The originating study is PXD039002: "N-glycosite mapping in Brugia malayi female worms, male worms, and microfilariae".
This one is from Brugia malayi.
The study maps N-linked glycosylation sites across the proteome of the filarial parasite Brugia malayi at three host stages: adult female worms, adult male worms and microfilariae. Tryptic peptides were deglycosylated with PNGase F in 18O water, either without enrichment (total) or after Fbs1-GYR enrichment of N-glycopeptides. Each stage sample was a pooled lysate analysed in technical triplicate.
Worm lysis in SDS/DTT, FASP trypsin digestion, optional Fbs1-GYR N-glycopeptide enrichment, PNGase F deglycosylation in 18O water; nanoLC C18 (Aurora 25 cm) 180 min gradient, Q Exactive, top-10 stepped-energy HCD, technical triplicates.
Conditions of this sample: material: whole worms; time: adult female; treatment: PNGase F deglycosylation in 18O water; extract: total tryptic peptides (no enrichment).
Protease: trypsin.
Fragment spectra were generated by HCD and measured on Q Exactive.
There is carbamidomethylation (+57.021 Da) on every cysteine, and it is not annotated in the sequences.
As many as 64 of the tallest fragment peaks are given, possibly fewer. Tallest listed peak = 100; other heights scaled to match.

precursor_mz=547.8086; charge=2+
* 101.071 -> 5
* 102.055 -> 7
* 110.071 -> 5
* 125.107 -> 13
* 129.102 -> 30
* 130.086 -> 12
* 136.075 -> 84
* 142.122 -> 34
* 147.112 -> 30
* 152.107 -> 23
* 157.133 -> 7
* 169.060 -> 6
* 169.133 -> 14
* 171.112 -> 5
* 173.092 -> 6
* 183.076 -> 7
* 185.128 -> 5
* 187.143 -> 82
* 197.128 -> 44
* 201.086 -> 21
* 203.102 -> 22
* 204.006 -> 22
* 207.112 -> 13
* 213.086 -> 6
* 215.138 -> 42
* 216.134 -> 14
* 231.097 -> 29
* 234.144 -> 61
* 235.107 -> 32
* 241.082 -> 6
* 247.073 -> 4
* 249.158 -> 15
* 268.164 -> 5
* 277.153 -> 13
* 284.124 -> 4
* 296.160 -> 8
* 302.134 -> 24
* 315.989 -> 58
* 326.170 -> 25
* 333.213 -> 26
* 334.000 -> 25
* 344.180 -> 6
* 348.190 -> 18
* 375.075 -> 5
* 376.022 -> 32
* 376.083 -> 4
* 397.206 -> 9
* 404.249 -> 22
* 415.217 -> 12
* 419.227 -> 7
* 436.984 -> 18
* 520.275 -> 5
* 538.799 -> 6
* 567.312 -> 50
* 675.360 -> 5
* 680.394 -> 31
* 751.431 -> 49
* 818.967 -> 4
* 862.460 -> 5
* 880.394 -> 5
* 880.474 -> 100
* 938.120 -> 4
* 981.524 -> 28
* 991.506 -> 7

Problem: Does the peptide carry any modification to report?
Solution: No, none to report.

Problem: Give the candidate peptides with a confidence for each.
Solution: LTEAIYAVSK [99%]

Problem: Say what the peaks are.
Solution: 102.055 -> E immonium, 129.102 -> y1-H2O, 130.086 -> y1-NH3, 136.075 -> Y immonium, 147.112 -> y1, 157.133 -> internal AI-CO, 171.112 -> internal AV, 173.092 -> internal EA-CO, 183.076 -> internal EA-H2O, 185.128 -> internal AI, 187.143 -> a2, 197.128 -> b2-H2O, 201.086 -> internal EA, 203.102 -> internal TE-CO, 207.112 -> internal YA-CO, 213.086 -> internal TE-H2O, 215.138 -> b2, 216.134 -> y2-H2O, 231.097 -> internal TE, 234.144 -> y2, 235.107 -> internal YA, 249.158 -> internal IY-CO, 277.153 -> internal IY, 284.124 -> internal TEA-H2O, 302.134 -> internal TEA, 326.170 -> b3-H2O, 333.213 -> y3, 344.180 -> b3, 348.190 -> internal AIY, 397.206 -> b4-H2O, 404.249 -> y4, 415.217 -> b4, 419.227 -> internal AIYA, 538.799 -> p-H2O++, 567.312 -> y5, 680.394 -> y6, 751.431 -> y7, 862.460 -> y8-H2O, 880.474 -> y8, 981.524 -> y9

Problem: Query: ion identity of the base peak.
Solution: You are looking at y8 at m/z 880.474, which corresponds to the last 8 residues (EAIYAVSK), charge 1+.

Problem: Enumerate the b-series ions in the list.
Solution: b2, b3 and b4.

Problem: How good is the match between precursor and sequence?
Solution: Calculated m/z 547.8082 implies an error of +0.7 ppm.

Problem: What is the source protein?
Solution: phosphoglucomutase (alpha-D-glucose-1,6-bisphosphate-dependent) (Bm13746, A0A1I9G399), residues 151 to 160.